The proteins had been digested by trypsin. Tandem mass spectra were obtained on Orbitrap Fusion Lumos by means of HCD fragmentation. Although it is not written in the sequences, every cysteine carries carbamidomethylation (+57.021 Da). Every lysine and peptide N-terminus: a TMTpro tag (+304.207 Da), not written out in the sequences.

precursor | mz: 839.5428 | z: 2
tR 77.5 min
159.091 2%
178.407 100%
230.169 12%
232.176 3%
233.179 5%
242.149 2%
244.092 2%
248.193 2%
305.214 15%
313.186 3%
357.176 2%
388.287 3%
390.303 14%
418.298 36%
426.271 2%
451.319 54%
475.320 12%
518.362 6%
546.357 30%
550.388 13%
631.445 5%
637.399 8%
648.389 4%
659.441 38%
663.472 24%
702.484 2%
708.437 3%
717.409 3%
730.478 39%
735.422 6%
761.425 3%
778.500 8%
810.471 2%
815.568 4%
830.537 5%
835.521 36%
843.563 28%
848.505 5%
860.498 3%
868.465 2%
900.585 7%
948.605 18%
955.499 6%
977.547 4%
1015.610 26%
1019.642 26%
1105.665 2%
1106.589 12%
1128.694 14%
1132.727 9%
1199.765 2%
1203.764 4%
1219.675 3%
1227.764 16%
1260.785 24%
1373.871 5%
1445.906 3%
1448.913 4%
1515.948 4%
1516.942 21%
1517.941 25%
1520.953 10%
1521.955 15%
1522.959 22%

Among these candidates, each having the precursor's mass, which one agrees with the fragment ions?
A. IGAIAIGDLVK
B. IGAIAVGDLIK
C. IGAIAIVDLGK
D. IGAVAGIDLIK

Best fit: A

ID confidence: 0.99
Labelled peaks: {"y1": 451.32, "y2": 550.39, "y3": 663.47, "y4": 778.50, "y5": 835.52, "y6": 948.61, "y7": 1019.64, "y8": 1132.73, "y9": 1203.76, "y10": 1260.79, "b1": 418.30, "b2": 475.32, "b3": 546.36, "b4": 659.44, "b5": 730.48, "b6": 843.56, "b7": 900.59, "b8": 1015.61, "b9": 1128.69, "b10": 1227.76, "a1": 390.30, "a3": 518.36, "a4": 631.45, "a5": 702.48, "a6": 815.57, "a10": 1199.77, "p-H2O²⁺": 830.54, "internal GAI": 242.15, "internal GAIA": 313.19, "internal AIGD": 357.18, "intact tag": 305.21}